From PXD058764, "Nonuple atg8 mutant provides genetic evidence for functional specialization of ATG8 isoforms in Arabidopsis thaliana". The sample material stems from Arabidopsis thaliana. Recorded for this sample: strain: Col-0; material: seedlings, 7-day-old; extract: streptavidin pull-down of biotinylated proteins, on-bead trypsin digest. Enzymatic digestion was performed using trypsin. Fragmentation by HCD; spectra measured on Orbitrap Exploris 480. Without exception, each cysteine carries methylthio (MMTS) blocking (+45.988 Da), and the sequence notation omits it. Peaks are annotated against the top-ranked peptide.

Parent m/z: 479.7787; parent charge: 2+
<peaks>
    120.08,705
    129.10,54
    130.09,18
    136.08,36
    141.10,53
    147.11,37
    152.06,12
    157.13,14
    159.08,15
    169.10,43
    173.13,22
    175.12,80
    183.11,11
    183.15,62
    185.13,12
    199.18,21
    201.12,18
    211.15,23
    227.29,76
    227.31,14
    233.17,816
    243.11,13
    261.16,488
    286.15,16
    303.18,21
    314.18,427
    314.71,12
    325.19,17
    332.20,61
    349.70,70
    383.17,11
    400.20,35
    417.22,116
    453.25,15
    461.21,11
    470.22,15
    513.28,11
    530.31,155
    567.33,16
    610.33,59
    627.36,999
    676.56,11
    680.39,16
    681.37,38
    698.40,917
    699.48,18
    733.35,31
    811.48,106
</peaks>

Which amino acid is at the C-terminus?
R, arginine.

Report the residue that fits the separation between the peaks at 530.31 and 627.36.
The two peaks differ by 97.05; this matches proline (P), residue mass 97.05.

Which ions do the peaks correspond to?
175.12 is y1 +R, 303.18 is y2 +Q, 417.22 is y3 +N, 530.31 is y4 +L, 627.36 is y5 +P, 314.18 is y5++, 698.40 is y6 +A, 349.70 is y6++, 811.48 is y7 +L, 261.16 is b2 +FL, 332.20 is b3 +A, 286.15 is y2-NH3, 400.20 is y3-NH3, 513.28 is y4-NH3, 610.33 is y5-NH3, 681.37 is y6-NH3, 233.17 is a2, 141.10 is internal AP-CO, 157.13 is internal LA-CO, 169.10 is internal AP, 183.15 is internal PL-CO, 185.13 is internal LA, 211.15 is internal PL, 243.11 is internal NQ, 325.19 is internal PLN, 453.25 is internal PLNQ, 120.08 is imm F

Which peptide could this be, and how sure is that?
FLAPLNQR
Confidence: 0.99

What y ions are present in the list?
y1, y2, y3, y4, y5, y6 and y7.

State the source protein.
DEAD-box ATP-dependent RNA helicase 39 (RH39, Q56X76), residues 287 to 294.

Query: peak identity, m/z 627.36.
m/z 627.36 corresponds to y5, i.e. the last 5 residues (PLNQR), charge 1+.